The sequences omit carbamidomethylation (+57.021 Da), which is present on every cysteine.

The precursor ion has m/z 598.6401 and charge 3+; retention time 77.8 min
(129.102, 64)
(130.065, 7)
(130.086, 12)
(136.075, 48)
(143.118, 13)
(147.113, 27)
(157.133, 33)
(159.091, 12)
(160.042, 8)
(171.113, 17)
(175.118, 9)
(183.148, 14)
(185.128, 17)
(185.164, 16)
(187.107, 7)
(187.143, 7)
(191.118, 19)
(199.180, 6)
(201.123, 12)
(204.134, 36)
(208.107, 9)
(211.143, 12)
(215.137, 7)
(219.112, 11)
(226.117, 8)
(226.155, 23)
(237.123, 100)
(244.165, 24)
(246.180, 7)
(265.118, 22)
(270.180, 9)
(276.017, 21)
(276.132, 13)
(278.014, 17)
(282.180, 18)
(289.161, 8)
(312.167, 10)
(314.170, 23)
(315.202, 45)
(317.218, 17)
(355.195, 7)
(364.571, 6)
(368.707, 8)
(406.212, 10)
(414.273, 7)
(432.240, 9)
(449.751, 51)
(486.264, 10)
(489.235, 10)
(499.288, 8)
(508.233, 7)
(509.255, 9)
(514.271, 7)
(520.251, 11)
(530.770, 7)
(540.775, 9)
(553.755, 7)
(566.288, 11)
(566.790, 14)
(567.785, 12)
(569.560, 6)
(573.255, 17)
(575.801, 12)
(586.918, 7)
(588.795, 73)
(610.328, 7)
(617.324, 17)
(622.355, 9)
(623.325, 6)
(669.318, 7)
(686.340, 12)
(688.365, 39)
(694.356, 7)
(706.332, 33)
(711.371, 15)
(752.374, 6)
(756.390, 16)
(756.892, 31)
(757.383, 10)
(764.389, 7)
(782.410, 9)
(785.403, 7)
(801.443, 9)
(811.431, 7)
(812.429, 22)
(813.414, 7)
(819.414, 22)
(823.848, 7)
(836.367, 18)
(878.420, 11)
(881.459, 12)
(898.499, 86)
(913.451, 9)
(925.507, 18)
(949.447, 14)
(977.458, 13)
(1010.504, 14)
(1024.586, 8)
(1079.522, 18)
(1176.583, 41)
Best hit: TYQPKPPYIWNCVK
ID confidence: 99%
Lower-ranked matches: n/a
Modified residues: only the fixed ones; Molecular formula: C85H124N20O21S; Calculated monoisotopic mass: 1792.8971 Da; Mass error: +0.8 ppm; Backbone bonds with an ion: 10 of 13; Residues the ladder does not order: T1-Y2, Q3-K5
Assignments: 129.102 y1-H2O+ | 130.086 y1-NH3+ | 136.075 immonium Y | 147.113 y1+ | 159.091 immonium W | 237.123 a2+ | 246.180 y2+ | 265.118 b2+ | 406.212 y3+ | 520.251 y4+ | 588.795 y9++ | 686.340 b11-NH3++ | 706.332 y5+ | 756.892 y12-NH3++ | 812.429 b7+ | 819.414 y6+ | 1079.522 y8+ | 1176.583 y9+

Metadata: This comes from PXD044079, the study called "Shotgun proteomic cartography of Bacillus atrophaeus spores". Taxonomy: Bacillus atrophaeus ATCC 9372. Conditions of this sample: strain: ATCC 9372; material: spores; extract: SDS-PAGE single band, trypsin digest. The digest was prepared with trypsin. The measurements were made on Q Exactive HF.